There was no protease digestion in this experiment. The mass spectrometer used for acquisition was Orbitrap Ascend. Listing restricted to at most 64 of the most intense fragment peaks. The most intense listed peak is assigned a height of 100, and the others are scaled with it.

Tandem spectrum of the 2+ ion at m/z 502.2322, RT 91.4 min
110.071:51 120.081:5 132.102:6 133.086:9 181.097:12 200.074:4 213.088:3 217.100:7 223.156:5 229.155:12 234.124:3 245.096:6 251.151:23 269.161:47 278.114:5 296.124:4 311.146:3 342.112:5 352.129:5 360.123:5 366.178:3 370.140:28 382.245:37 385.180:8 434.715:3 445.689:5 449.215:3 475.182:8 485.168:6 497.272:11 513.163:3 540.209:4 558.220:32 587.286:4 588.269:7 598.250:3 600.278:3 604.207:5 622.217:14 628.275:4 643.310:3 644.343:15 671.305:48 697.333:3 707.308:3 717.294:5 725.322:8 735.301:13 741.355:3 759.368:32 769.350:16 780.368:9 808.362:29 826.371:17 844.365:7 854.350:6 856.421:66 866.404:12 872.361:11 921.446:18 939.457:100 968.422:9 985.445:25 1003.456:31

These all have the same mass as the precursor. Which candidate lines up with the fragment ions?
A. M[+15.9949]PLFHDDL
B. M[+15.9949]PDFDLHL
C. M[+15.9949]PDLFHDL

Answer: B

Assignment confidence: high, 99%
What each peak is: 110.071 = H immonium; 120.081 = F immonium; 132.102 = y1; 181.097 = b2-CH4SO; 217.100 = a2; 245.096 = b2; 251.151 = y2-H2O; 269.161 = y2; 296.124 = b3-CH4SO; 342.112 = b3-H2O; 360.123 = b3; 366.178 = DLH internal; 382.245 = y3; 475.182 = PDFD internal; 497.272 = y4; 558.220 = b5-CH4SO; 588.269 = PDFDL internal; 604.207 = b5-H2O; 622.217 = b5; 644.343 = y5; 671.305 = b6-CH4SO; 707.308 = a6; 717.294 = b6-H2O; 725.322 = PDFDLH internal; 735.301 = b6; 741.355 = y6-H2O; 759.368 = y6; 808.362 = b7-CH4SO; 844.365 = a7; 854.350 = b7-H2O; 856.421 = y7; 872.361 = b7; 1003.456 = precursor